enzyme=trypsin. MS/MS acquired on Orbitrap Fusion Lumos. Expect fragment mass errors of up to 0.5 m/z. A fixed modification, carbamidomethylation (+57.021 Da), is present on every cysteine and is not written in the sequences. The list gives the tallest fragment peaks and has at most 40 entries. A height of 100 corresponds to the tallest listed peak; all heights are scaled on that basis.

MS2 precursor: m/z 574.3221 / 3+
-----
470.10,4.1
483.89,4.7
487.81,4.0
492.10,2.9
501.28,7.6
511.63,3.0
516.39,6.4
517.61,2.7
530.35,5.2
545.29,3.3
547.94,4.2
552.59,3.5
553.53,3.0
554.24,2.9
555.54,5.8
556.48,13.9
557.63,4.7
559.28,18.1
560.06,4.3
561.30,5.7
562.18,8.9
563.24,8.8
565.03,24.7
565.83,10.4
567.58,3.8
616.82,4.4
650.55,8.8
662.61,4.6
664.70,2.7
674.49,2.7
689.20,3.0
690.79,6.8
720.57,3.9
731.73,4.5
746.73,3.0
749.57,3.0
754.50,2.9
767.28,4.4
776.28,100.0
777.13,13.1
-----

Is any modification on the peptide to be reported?
No, none.

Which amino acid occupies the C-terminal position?
The residue is lysine (K).

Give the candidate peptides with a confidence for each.
#1 AVGIEHIPELVESSIK [99%]

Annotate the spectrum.
| m/z | ion |
|---|---|
| 776.28 | y14++ |